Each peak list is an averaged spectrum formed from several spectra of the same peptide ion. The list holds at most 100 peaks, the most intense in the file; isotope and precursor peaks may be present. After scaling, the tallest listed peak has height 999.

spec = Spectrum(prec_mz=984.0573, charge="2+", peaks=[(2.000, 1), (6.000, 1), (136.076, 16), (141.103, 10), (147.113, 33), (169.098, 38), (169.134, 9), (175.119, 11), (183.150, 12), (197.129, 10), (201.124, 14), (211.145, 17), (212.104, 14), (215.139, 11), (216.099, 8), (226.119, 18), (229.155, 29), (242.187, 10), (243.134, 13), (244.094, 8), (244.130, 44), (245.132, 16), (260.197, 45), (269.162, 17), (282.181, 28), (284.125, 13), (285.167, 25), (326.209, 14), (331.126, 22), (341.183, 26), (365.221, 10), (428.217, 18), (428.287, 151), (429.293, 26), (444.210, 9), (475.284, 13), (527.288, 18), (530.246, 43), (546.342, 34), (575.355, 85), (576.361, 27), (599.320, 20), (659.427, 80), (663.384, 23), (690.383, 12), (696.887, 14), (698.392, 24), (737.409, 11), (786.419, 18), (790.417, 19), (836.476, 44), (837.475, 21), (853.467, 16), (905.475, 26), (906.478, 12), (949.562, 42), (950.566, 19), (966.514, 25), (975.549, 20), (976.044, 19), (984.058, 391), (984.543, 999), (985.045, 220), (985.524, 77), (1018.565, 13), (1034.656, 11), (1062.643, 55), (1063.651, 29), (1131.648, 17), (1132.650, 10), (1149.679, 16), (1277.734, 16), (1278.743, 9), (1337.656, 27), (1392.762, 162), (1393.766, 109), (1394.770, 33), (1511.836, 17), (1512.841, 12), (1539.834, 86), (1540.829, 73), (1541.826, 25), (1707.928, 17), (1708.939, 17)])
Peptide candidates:
- GARPQNLVLLSQDFPALK (99%)
Formula: C89H147N25O25 | Share of listed intensity explained: 50% | Bond coverage: 11 of 17 | Taxon: Escherichia coli | Residues the ladder does not order: G1-R3, P4-L7, P15-A16
Labelled peaks: 147.11 y(1) +K; 260.20 y(2) +L; 428.29 y(4) +PA; 575.36 y(5) +F; 690.38 y(6) +D; 905.48 y(8) +SQ; 1018.57 y(9) +L; 1131.65 y(10) +L; 285.17 b(3) +GAR; 737.41 b(7); 836.48 b(8) +V; 949.56 b(9) +L; 475.28 b(9)++; 1062.64 b(10) +L; 1149.68 b(11) +S; 1277.73 b(12) +Q; 1392.76 b(13) +D; 696.89 b(13)++; 1539.83 b(14) +F; 1707.93 b(16) +PA; 242.19 y(2)-H2O; 1034.66 a(10); 1511.84 a(14); 975.55 parent-NH3++; 984.06 parent++; 141.10 internal-PA-CO; 169.10 internal-PA; 201.12 internal-LS; 216.10 internal-SQ; 226.12 internal-PQ; 244.09 internal-QD; 245.13 internal-FP; 282.18 internal-PAL; 331.13 internal-SQD; 444.21 internal-LSQD; 429.29 y(4) M+1; 576.36 y(5) M+1; 837.48 b(8) M+1; 906.48 y(8) M+1; 950.57 b(9) M+1; 976.04 parent-NH3++ M+1; 1063.65 b(10) M+1; 1132.65 y(10) M+1; 1278.74 b(12) M+1; 1393.77 b(13) M+1; 1394.77 b(13) M+2; 1512.84 a(14) M+1; 1540.83 b(14) M+1; 1541.83 b(14) M+2; 1708.94 b(16) M+1

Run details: In terms of species, the sample is from Escherichia coli. Ions fragmented via HCD.